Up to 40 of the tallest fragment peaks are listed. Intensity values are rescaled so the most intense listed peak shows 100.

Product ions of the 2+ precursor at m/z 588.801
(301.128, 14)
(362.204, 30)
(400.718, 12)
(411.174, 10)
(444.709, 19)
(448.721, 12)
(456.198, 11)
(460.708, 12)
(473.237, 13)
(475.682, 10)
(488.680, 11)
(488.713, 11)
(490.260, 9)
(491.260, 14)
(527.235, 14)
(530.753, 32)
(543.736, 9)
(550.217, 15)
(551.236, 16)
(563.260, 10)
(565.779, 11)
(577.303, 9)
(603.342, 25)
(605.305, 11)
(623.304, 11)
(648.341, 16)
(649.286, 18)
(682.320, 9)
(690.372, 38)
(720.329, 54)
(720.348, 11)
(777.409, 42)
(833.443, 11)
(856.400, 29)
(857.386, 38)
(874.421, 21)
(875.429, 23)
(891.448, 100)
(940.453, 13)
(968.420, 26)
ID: VWNSSLQTNK, near certain
Elemental formula: C51H81N15O17
Backbone bonds with an ion: 6 of 9
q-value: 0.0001
Protein's organism: Bos taurus
Residues the ladder does not order: V1-W2, T8-K10
Peak assignments:
362.20 → y3
473.24 → y4-NH3
490.26 → y4
530.75 → y9-NH3++
603.34 → y5
690.37 → y6
777.41 → y7
874.42 → y8-NH3
875.43 → y8-NH3 isotope
891.45 → y8

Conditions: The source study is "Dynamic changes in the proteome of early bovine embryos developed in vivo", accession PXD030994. The sample is from Bos taurus. The peptides come from proteins digested with trypsin. The mass spectrometer was timsTOF Pro.